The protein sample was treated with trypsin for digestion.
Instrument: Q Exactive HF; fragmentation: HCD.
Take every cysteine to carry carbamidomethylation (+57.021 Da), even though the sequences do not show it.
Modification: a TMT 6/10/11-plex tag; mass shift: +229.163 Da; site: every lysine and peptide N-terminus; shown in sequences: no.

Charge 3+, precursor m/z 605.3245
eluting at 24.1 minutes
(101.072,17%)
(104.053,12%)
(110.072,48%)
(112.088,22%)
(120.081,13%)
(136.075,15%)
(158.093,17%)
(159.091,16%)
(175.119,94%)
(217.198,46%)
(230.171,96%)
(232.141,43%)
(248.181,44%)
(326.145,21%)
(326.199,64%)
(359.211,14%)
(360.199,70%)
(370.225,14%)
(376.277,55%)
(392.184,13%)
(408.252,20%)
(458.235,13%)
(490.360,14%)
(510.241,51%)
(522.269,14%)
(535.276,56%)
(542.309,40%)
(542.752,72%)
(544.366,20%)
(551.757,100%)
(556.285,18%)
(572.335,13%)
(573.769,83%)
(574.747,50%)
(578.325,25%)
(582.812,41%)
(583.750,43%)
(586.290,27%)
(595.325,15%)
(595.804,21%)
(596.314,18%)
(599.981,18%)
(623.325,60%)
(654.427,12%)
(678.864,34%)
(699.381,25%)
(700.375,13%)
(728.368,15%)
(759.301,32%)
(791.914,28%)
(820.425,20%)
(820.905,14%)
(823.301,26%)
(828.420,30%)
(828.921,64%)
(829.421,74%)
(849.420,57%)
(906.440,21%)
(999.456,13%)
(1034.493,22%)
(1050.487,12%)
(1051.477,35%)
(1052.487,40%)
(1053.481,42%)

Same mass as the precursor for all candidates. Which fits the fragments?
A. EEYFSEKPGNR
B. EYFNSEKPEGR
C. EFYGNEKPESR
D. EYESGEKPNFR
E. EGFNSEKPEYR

Candidate B: EYFNSEKPEGR.

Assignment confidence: 0.99
Fragment assignments:
tag ion 230.171
y1 175.119
y2 232.141
b7^2 678.864
b9^2 791.914
imm(R-17) 112.088
b10^2 820.425
y5^2 408.252
y1-17 158.093
imm(Y) 136.075
y10^2 728.368
b2 522.269
b1 359.211
b6 999.456
imm(F) 120.081
y4 458.235